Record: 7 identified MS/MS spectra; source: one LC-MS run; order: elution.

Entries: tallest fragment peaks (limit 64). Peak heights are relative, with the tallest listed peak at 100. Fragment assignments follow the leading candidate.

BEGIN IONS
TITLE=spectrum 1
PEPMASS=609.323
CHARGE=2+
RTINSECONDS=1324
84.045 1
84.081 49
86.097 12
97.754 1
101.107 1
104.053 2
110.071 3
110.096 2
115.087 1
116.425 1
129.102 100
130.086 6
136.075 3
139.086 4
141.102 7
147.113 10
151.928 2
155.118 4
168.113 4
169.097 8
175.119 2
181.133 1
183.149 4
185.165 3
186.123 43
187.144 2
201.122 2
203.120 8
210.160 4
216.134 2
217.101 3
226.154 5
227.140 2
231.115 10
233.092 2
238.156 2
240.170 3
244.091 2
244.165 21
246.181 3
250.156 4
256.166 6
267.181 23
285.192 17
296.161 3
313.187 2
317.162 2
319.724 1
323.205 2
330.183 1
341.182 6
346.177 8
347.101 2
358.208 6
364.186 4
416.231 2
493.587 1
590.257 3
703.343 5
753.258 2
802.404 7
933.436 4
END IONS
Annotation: 147.113 y1 +K | 244.165 y2 +P | 358.208 y3 +N | 590.257 y5 +CE | 703.343 y6 +I | 802.404 y7 +V | 186.123 b2 +GK | 285.192 b3 +V | 416.231 b4 +M | 129.102 y1-H2O | 130.086 y1-NH3 | 226.154 y2-H2O | 227.140 y2-NH3 | 341.182 y3-NH3 | 168.113 b2-H2O | 169.097 b2-NH3 | 267.181 b3-H2O | 330.183 int(VMV) | 347.101 int(CEN) | 84.045 imm. E-H2O | 84.081 imm. K-NH3 | 86.097 imm. L/I | 101.107 imm. K | 104.053 imm. M
Best hit: GKVMVICENPK
How sure: 99%

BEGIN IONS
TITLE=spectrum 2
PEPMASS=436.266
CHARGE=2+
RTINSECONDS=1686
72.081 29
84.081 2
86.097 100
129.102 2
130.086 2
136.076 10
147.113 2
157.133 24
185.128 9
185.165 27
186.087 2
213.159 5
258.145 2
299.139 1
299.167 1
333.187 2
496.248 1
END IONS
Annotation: 147.113 y1 +K | 185.128 b2 +LA | 129.102 y1-H2O | 130.086 y1-NH3 | 258.145 y2-H2O | 157.133 a2 | 186.087 int(AN) | 84.081 imm. K-NH3 | 86.097 imm. L/I
Best hit: LAANIIEK
How sure: 90%

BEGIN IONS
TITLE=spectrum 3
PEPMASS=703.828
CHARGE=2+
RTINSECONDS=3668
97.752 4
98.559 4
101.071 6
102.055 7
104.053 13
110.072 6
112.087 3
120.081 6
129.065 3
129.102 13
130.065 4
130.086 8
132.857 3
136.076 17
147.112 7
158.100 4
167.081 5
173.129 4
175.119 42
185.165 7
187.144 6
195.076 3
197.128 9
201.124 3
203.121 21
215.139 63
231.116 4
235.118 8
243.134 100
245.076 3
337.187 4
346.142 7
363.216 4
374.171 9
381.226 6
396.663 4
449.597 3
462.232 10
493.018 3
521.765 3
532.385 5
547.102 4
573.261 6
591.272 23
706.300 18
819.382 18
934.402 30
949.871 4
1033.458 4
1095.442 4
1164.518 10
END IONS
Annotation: 175.119 y1 +R | 462.232 y4 +ATD | 591.272 y5 +E | 706.300 y6 +D | 819.382 y7 +I | 934.402 y8 +D | 1164.518 y10 +MV | 243.134 b2 +IE | 374.171 b3 +M | 573.261 y5-H2O | 215.139 a2 | 203.121 int(MV-CO) | 231.116 int(MV) | 245.076 int(DE) | 346.142 int(MVD) | 102.055 imm. E | 104.053 imm. M | 112.087 imm. R-NH3
Best hit: IEMVDIDEATDR
How sure: 99%

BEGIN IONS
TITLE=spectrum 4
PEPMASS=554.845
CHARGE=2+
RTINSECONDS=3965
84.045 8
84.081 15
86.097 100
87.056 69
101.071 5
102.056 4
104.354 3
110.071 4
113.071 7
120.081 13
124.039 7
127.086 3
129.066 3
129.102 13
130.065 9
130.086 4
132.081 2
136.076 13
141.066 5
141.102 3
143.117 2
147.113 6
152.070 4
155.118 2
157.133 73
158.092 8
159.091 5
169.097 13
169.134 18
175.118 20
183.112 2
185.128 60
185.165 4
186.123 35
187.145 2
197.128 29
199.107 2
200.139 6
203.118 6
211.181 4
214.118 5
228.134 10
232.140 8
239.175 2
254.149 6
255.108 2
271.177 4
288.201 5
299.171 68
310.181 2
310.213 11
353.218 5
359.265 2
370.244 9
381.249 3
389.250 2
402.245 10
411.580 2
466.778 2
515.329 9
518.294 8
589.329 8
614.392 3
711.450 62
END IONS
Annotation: 175.118 y1 +R | 232.140 y2 +G | 402.245 y4 +AV | 515.329 y5 +I | 614.392 y6 +V | 711.450 y7 +P | 185.128 b2 +AL | 299.171 b3 +N | 158.092 y1-NH3 | 157.133 a2 | 271.177 a3 | 169.134 int(VP-CO) | 186.123 int(NV-CO) | 197.128 int(VP) | 200.139 int(LN-CO) | 214.118 int(NV) | 228.134 int(LN) | 310.213 int(PVI) | 381.249 int(PVIA) | 86.097 imm. L/I | 87.056 imm. N
Best hit: ALNVPVIAVGR
How sure: 99%

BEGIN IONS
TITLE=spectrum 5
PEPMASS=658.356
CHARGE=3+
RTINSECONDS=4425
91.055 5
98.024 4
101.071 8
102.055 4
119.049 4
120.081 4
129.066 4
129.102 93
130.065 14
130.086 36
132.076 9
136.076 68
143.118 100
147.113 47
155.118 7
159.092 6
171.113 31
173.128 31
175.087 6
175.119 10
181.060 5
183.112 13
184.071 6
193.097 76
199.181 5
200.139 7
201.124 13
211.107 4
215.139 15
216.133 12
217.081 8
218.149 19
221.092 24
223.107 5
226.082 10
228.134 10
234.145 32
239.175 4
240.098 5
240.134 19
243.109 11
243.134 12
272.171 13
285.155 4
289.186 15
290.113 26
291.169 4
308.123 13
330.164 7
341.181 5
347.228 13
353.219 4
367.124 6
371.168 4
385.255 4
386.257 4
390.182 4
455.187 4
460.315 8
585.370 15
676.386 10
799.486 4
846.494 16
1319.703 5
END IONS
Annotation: 147.113 y1 +K | 234.145 y2 +S | 347.228 y3 +L | 460.315 y4 +L | 676.386 y6 +SE | 846.494 y8 +GL | 1319.703 y12 | 171.113 b2 +GL | 129.102 y1-H2O | 130.086 y1-NH3 | 216.133 y2-H2O | 143.118 a2 | 330.164 int(LSE) | 371.168 int(NQQ) | 101.071 imm. Q | 102.055 imm. E
Best hit: GLINQQTDEKGLSELLSK
How sure: 90%

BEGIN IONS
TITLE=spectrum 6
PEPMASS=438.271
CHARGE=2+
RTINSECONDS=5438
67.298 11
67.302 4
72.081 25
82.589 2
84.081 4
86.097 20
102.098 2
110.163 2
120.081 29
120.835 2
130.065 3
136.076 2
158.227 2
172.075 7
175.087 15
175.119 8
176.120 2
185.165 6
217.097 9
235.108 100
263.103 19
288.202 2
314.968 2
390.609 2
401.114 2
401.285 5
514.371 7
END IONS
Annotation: 175.119 y1 +R | 288.202 y2 +L | 401.285 y3 +L | 514.371 y4 +I | 263.103 b2 +DF | 235.108 a2 | 72.081 imm. V | 86.097 imm. L/I | 120.081 imm. F | 176.120 y1 13C
Best hit: DFVILLR
How sure: 99%

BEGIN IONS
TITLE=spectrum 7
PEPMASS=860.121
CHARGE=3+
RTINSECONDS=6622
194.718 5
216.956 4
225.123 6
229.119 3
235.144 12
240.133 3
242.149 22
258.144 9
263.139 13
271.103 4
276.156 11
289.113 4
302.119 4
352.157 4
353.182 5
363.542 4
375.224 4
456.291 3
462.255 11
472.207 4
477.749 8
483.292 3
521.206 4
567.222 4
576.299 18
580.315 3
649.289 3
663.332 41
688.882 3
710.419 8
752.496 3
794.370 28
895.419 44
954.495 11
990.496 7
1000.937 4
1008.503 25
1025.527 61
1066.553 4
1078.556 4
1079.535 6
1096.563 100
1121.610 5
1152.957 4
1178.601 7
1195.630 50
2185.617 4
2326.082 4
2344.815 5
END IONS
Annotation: 276.156 y2 +EK | 375.224 y3 +V | 462.255 y4 +S | 576.299 y5 +N | 663.332 y6 +S | 794.370 y7 +M | 895.419 y8 +T | 1008.503 y9 +L | 242.149 b2 +LQ | 483.292 b4 +LQ | 710.419 b6 +QV | 954.495 b8 +ED | 1025.527 b9 +A | 1096.563 b10 +A | 1195.630 b11 +V | 258.144 y2-H2O | 990.496 y9-H2O | 225.123 b2-NH3 | 1078.556 b10-H2O | 1079.535 b10-NH3 | 1178.601 b11-NH3 | 229.119 int(VE) | 235.144 int(VY-CO) | 263.139 int(VY) | 271.103 int(SNS-H2O) | 289.113 int(SNS) | 472.207 int(QVED)
Best hit: LQLQQVEDAAVYVLLTMSNSVEK
How sure: 99%

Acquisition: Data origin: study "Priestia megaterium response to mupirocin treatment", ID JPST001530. Taxon: Priestia megaterium NBRC 15308 = ATCC 14581. Recorded for this sample: strain: NBRC 15308 (ATCC 14581). enzyme=trypsin. Data acquired on Q Exactive.